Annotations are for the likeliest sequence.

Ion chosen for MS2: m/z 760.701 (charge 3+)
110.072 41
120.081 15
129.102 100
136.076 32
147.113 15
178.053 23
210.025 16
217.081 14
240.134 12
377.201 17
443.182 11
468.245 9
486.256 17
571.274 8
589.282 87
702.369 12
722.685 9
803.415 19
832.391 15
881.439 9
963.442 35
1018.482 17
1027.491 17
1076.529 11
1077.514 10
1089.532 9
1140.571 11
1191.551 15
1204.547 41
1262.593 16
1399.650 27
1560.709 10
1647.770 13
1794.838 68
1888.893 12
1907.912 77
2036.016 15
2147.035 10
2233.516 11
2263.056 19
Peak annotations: 147.113 -> y1+ +K | 377.201 -> y3+ +TE | 589.282 -> y5+ +PD | 702.369 -> y6+ +L | 803.415 -> y7+ +T | 963.442 -> y8+ +C(cam) | 1076.529 -> y9+ +I | 1191.551 -> y10+ +D | 1262.593 -> y11+ +A | 1399.650 -> y12+ +H | 1647.770 -> y14+ +TF | 1794.838 -> y15+ +F | 1907.912 -> y16+ +L | 2036.016 -> y17+ +K | 486.256 -> b4+ | 881.439 -> b7+ +FTF | 1089.532 -> b9+ +HA | 129.102 -> y1-H2O+ | 571.274 -> y5-H2O+ | 2147.035 -> y18-H2O+ | 468.245 -> b4-H2O+ | 1560.709 -> b13-H2O+ | 217.081 -> a2+ | 110.072 -> imm H | 120.081 -> imm F
Interpretation: DEKLFTFHADIC(cam)TLPDTEK
Confidence: 0.99
Calculated mass: 2279.0780 Da | Backbone bonds with an ion: 14 of 18 | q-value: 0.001 | Taxon: Bos taurus | Precursor neutral mass: 2279.081 Da

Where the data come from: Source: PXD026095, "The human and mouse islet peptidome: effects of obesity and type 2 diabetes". Organisms in this study: Homo sapiens and Mus musculus. The analysis was done without digesting the sample with a protease. Mass spectrometer used: Q Exactive.